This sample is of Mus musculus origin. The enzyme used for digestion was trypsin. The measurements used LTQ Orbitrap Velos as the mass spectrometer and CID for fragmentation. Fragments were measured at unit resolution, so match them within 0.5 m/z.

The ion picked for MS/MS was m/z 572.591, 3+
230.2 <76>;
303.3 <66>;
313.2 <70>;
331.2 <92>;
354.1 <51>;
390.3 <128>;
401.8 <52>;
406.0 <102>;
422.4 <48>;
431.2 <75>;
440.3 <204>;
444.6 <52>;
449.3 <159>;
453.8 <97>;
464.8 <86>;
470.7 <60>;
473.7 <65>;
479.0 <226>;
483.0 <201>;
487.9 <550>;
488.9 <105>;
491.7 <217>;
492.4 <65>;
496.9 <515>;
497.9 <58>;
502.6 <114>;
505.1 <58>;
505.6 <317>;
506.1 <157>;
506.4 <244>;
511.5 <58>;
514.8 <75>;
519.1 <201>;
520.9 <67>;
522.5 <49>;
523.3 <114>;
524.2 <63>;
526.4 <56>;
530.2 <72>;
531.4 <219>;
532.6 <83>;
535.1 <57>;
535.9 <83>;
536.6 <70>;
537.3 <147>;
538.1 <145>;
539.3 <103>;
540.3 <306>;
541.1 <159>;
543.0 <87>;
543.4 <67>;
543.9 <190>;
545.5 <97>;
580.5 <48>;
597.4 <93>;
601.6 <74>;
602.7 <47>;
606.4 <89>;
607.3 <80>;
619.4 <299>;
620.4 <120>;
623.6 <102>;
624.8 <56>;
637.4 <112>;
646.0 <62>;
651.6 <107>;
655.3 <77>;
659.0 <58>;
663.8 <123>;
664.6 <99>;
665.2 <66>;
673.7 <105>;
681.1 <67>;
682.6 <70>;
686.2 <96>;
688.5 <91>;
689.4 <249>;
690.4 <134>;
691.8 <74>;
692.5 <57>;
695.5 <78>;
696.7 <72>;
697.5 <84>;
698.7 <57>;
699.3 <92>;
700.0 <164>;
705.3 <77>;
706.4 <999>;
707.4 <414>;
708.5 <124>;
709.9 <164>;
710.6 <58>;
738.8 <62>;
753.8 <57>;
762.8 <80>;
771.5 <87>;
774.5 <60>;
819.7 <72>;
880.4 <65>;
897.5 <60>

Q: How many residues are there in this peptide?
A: The peptide has 16 residues.

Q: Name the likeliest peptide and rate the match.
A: QHSPGSTDSLSNDSQR [0.99]

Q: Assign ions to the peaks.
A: 303.3 -> y2, 390.3 -> y3, 619.4 -> y5, 706.4 -> y6, 453.8 -> y8++, 511.5 -> y9++, 695.5 -> b7, 406.0 -> b8++, 897.5 -> b9, 449.3 -> b9++, 506.1 -> b10++, 606.4 -> b12++, 663.8 -> b13++, 771.5 -> b15++, 496.9 -> b10-H2O++, 540.3 -> b11-H2O++, 620.4 -> y5 iso1

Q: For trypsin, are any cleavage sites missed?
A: The peptide contains none.

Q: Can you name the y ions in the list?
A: y2, y3, y5, y6, y8 and y9.

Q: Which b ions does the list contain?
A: b7, b8, b9, b10, b12, b13 and b15.

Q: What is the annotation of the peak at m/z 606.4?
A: At m/z 606.4: b12++, corresponding to the first 12 residues (QHSPGSTDSLSN), charge 2+.